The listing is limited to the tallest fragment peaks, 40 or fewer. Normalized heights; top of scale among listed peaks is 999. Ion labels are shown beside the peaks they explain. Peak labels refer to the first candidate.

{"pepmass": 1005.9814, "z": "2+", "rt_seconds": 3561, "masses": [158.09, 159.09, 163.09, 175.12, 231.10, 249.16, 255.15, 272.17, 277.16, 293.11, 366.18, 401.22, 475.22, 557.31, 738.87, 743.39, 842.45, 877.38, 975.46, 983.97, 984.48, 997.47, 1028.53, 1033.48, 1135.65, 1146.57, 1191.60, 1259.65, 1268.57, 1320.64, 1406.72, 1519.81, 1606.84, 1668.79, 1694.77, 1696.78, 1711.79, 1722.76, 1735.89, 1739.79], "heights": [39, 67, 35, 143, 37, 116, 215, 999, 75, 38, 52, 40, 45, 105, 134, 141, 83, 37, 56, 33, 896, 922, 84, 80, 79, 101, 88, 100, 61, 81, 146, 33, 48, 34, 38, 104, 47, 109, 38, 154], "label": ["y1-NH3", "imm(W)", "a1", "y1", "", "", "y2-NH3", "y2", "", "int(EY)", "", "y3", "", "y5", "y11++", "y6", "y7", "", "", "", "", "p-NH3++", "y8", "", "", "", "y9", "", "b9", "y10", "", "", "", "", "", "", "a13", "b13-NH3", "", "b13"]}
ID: (+43.01)-FTNEREYWVWGVEPR - probable, 85% or another sequence or form - unlikely, 15%
Modified residues: carbamylation on the N-terminus
Calculated monoisotopic mass: 2009.9384 Da
Mass error: +4.9 ppm
Intensity explained: 63%
Backbone bonds with an ion: 10 of 14
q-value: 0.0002
Protein match: Putative Iron(III) dicitrate transport protein FecA (NITINOP_1884, A0A0S4KUJ1)
Taxon: Candidatus Nitrospira

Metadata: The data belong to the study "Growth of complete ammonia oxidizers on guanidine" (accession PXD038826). The sample derives from Candidatus Nitrospira inopinata. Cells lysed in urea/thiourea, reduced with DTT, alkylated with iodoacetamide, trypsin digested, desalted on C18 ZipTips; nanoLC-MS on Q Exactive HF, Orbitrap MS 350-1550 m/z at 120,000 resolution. Cleaved with trypsin. Instrument: Q Exactive HF (fragmentation by HCD).